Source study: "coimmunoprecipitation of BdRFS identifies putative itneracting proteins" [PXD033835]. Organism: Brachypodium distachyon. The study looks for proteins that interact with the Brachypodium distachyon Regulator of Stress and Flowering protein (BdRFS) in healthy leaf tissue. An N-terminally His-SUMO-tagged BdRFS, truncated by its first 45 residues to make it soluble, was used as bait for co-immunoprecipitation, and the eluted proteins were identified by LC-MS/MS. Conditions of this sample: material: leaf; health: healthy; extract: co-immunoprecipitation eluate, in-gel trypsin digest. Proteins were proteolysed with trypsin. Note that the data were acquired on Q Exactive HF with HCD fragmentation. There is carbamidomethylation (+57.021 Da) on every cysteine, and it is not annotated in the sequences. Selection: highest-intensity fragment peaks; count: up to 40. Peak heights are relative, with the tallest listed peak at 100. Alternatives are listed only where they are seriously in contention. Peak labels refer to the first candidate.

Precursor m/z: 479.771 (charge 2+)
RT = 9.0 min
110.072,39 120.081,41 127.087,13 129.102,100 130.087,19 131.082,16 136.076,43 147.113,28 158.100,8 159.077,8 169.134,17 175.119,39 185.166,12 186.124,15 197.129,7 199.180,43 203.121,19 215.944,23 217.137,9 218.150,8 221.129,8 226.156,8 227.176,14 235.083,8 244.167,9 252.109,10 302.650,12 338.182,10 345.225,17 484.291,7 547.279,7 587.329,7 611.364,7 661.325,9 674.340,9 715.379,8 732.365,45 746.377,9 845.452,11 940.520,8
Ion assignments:
* 175.12 = y1 +R
* 345.23 = y3 +GL
* 547.28 = y5 +SD
* 661.33 = y6 +N
* 732.37 = y7 +A
* 845.45 = y8 +L
* 227.18 = b2 +IL
* 199.18 = a2
Assignment: ILANSDGLR
Probability: 99%
Mods: none | Formula: C40H71N13O14 | Calculated mass: 957.5243 Da | Share of listed intensity explained: 25% | Cleavages seen: 6 of 8 | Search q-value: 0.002 | Protein match: CTLH domain-containing protein (LOC100834097, I1HE01) | Position in protein: 654-662 | Taxon: Brachypodium distachyon | Measured neutral mass: 957.527 Da | Order taken from the database: S5-D6, G7-L8